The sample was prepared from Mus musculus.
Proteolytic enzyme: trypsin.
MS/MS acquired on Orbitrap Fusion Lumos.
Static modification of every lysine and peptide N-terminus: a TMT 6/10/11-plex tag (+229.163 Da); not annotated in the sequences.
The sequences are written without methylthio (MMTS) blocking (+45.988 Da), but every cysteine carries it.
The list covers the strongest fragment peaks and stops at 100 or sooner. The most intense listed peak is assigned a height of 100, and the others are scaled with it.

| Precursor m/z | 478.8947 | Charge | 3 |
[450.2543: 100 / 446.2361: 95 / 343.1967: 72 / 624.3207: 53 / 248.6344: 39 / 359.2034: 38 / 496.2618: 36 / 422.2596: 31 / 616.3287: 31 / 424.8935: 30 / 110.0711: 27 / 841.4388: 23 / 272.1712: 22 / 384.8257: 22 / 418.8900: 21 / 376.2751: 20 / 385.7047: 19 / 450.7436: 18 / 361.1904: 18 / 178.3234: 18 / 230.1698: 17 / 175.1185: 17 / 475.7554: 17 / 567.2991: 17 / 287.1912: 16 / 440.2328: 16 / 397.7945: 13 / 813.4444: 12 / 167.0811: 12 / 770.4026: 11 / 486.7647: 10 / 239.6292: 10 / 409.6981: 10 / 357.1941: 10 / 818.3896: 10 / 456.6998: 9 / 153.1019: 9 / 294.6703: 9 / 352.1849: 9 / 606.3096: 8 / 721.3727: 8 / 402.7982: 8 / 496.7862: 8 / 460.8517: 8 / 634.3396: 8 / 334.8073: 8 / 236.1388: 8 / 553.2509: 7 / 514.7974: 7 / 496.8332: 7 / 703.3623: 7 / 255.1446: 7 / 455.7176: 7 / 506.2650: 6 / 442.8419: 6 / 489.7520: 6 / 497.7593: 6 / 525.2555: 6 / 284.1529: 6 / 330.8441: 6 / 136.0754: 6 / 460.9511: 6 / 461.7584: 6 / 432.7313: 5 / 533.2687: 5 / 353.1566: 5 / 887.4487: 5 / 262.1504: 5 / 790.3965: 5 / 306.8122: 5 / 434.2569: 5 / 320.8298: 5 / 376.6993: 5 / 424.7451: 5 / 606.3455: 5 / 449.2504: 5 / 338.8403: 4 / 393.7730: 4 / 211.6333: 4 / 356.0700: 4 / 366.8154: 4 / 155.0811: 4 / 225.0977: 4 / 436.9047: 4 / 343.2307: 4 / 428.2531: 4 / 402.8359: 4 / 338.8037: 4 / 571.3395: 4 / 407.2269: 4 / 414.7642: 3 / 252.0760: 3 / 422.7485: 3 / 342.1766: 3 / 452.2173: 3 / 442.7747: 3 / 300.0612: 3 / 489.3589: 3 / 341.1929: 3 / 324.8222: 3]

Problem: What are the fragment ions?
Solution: 175.1185 [y1]; 272.1712 [y2]; 359.2034 [y3]; 496.2618 [y4]; 248.6344 [y4 2+]; 567.2991 [y5]; 284.1529 [y5 2+]; 624.3207 [y6]; 721.3727 [y7]; 361.1904 [y7 2+]; 287.1912 [b1]; 450.2543 [b2]; 255.1446 [y2-NH3]; 341.1929 [y3-H2O]; 342.1766 [y3-NH3]; 239.6292 [y4-H2O 2+]; 606.3096 [y6-H2O]; 703.3623 [y7-H2O]; 352.1849 [y7-H2O 2+]; 790.3965 [y8-H3PO4]; 887.4487 [y9-H3PO4]; 616.3287 [b4-H3PO4]; 770.4026 [b6-H3PO4]; 841.4388 [b7-H3PO4]; 489.7520 [b8-H3PO4 2+]; 533.2687 [b9-H3PO4 2+]; 422.2596 [a2]; 446.2361 [precursor-H3PO4 3+]; 155.0811 [internal PG]; 225.0977 [internal HS]; 353.1566 [internal GAHS]; 110.0711 [H immonium]; 136.0754 [Y immonium]; 230.1698 [intact tag]

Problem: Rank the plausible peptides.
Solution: GYPS[Phospho]PGAHSPR
Confidence: firm

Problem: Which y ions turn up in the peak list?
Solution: y1, y2, y3, y4, y5, y6 and y7.

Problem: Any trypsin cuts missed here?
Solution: None were missed.

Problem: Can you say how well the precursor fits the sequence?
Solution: The deviation from the calculated m/z of 478.8958 is -2.3 ppm.